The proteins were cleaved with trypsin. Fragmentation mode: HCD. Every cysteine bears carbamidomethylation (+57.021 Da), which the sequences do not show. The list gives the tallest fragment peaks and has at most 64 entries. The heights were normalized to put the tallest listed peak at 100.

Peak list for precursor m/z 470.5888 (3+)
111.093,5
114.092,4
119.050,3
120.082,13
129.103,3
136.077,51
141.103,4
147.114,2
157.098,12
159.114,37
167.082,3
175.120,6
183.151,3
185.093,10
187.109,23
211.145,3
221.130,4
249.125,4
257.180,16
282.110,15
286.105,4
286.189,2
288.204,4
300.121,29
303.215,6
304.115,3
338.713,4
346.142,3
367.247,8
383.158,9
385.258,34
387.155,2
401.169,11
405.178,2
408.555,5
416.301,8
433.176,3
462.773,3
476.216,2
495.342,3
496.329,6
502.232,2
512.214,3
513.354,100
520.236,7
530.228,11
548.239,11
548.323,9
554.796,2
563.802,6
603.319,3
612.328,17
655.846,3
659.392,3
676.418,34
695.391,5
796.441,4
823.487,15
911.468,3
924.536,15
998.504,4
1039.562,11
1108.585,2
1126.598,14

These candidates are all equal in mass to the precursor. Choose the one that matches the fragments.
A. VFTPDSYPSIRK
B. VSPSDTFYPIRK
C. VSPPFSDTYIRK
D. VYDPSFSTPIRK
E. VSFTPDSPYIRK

Answer: B

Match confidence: 99%
Assignments:
ion	m/z
Imm-F	120.08
y1-H2O	129.10
Imm-Y	136.08
y1	147.11
int. SP-CO	157.10
a2	159.11
int. SP-H2O	167.08
int. PI-CO	183.15
int. SP	185.09
b2	187.11
int. PI	211.15
int. TF-CO	221.13
int. TF	249.13
y4^2	257.18
int. PSD-H2O	282.11
int. SDT-H2O	286.11
y2-NH3	286.19
int. PSD	300.12
y2	303.22
int. SDT	304.12
y5^2	338.71
int. PIR	367.25
int. SPSD	387.16
int. PSDT	401.17
y10^3	408.56
y3	416.30
y7^2	462.77
y4-H2O	495.34
y4-NH3	496.33
y4	513.35
int. PSDTF	548.24
y9-H2O^2	554.80
y9^2	563.80
y10-H2O^2	603.32
y10^2	612.33
y11^2	655.85
y5-NH3	659.39
y5	676.42
y6	823.49
y7	924.54
y8	1039.56
y9-H2O	1108.59
y9	1126.60